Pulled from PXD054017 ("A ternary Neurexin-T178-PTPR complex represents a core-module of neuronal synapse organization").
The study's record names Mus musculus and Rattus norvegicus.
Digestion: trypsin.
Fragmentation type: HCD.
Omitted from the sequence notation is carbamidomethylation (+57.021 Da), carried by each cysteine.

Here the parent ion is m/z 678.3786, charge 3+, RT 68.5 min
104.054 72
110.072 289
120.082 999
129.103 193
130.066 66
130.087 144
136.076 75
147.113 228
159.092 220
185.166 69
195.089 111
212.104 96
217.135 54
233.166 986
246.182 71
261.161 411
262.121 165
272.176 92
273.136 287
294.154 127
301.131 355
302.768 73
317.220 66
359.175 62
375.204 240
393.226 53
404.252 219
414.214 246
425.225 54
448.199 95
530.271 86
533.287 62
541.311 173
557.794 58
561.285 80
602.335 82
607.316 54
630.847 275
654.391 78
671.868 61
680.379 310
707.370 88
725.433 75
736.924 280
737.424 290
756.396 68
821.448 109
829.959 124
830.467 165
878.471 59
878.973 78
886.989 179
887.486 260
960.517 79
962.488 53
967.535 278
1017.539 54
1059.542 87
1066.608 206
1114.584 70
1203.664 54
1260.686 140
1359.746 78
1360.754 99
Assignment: LFNWIVGHVNQALHSAVK - 99%
Modified residues: none; Formula: C95H145N27O23; Calculated monoisotopic mass: 2032.1007 Da; Intensity explained: 86%; Cleavages seen: 16 of 17; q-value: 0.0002; Protein match: Unconventional myosin-Va (Myo5a, Q9QYF3); Protein positions: 411-428; Organism: Rattus norvegicus; Residues the ladder does not order: N10-Q11
Explained peaks:
104.054 72 none
110.072 289 immonium H
120.082 999 immonium F
129.103 193 y1-H2O
130.066 66 none
130.087 144 y1-NH3
136.076 75 none
147.113 228 y1
159.092 220 immonium W
185.166 69 none
195.089 111 int GH
212.104 96 none
217.135 54 none
233.166 986 a2
246.182 71 y2
261.161 411 b2
262.121 165 int FN
272.176 92 none
273.136 287 int NW-CO
294.154 127 none
301.131 355 int NW
302.768 73 none
317.220 66 y3
359.175 62 none
375.204 240 b3
393.226 53 int VGHV
404.252 219 y4
414.214 246 int NWI
425.225 54 none
448.199 95 int FNW
530.271 86 none
533.287 62 a4
541.311 173 y5
557.794 58 none
561.285 80 b4
602.335 82 y11++
607.316 54 none
630.847 275 y12++
654.391 78 y6
671.868 61 y13-NH3++
680.379 310 y13++
707.370 88 none
725.433 75 y7
736.924 280 y14++
737.424 290 y14++ iso1
756.396 68 none
821.448 109 y15-NH3++
829.959 124 y15++
830.467 165 b7
878.471 59 y16-NH3++
878.973 78 y16-NH3++ iso1
886.989 179 y16++
887.486 260 y16++ iso1
960.517 79 y17++
962.488 53 none
967.535 278 y9
1017.539 54 none
1059.542 87 none
1066.608 206 y10
1114.584 70 none
1203.664 54 y11
1260.686 140 y12
1359.746 78 y13
1360.754 99 y13 iso1